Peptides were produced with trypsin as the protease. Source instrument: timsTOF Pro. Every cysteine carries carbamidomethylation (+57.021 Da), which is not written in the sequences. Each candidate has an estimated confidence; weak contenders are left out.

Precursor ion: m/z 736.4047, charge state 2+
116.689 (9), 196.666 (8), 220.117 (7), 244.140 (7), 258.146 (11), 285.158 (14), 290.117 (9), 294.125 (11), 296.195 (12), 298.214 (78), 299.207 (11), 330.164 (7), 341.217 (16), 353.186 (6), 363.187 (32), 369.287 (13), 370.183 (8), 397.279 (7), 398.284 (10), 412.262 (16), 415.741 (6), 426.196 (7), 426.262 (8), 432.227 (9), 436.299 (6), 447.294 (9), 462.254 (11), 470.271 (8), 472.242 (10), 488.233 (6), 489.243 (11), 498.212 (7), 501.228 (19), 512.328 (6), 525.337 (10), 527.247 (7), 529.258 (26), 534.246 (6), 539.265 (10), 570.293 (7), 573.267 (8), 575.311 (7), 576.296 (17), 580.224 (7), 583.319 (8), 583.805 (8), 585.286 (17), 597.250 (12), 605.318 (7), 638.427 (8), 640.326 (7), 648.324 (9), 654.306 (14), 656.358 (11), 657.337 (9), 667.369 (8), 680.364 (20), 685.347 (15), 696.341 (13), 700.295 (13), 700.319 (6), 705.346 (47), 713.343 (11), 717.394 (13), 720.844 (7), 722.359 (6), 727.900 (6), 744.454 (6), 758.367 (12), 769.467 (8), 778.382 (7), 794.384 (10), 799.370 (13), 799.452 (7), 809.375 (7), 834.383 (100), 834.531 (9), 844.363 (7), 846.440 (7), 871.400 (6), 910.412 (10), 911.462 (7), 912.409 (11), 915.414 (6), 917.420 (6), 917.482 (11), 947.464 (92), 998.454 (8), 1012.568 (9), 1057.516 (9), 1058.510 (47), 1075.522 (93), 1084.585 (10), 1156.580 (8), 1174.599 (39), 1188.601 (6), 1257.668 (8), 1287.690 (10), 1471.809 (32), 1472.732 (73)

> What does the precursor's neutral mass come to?
Taking the proton mass 1.00728 off the m/z and then multiplying by 2 gives 1470.795 Da.

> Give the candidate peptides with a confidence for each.
LAIVQLEENVSEK (prob. 0.99)

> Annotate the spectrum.
363.187 [y3 +SEK]; 462.254 [y4 +V]; 576.296 [y5 +N]; 705.346 [y6 +E]; 834.383 [y7 +E]; 947.464 [y8 +L]; 1075.522 [y9 +Q]; 1174.599 [y10 +V]; 1287.690 [y11 +I]; 298.214 [b3 +LAI]; 397.279 [b4 +V]; 525.337 [b5 +Q]; 638.427 [b6 +L]; 258.146 [y2-H2O]; 1057.516 [y9-H2O]; 1058.510 [y9-NH3]; 529.258 [y9-H2O²⁺]; 1156.580 [y10-H2O]; 369.287 [a4]; 727.900 [precursor-NH3²⁺]; 341.217 [int IVQ]

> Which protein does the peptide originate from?
Putative aminopeptidase C13A11.05 (SPAC13A11.05, Q09735), residues 78 to 90.

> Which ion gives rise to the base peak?
The m/z 834.383 peak is y7, meaning the last 7 residues (EENVSEK), charge 1+.